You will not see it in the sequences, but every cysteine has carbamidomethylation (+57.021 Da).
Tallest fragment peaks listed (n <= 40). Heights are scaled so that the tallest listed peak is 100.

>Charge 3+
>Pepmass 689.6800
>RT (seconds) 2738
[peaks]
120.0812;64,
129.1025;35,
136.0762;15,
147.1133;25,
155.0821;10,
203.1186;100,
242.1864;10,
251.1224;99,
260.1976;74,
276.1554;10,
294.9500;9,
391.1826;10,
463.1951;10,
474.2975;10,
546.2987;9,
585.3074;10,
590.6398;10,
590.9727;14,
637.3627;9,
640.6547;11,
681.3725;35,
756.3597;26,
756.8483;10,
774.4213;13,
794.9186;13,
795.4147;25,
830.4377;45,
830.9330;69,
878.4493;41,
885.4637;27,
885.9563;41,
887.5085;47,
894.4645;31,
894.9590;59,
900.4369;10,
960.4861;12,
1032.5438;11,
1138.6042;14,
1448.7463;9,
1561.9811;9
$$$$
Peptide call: FMQ[Deamidated]ASEDLLKEHYVDLK
Match probability: 90%
Other possibilities: FMQASEDLLKEHYVDLK at M+1 [5%]
A deamidated peptide is hard to tell from a heavier isotope of the unmodified one.
Modifications: deamidation on Q3; Formula: C93H143N21O30S; Mass error: +7.3 ppm; Protein match: Nucleoside diphosphate kinase A (NME1, P15531); Neutral mass: 2066.018 Da; Residues whose order the peaks leave open: S5-E11, V14-D15
Peak identities (best match): 120.0812 imm F, 129.1025 y1-H2O, 136.0762 imm Y, 147.1133 y1, 242.1864 y2-H2O, 251.1224 a2, 260.1976 y2, 474.2975 y4, 637.3627 y5, 640.6547 y16^3+, 774.4213 y6, 794.9186 y13^2+, 830.4377 y14^2+, 830.9330 y14^2+ iso1, 885.4637 y7-H2O, 885.9563 y15-H2O^2+, 894.9590 y15^2+, 960.4861 y16^2+

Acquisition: Derived from Homo sapiens. Protease for the digest: trypsin. Fragment ions were generated by HCD.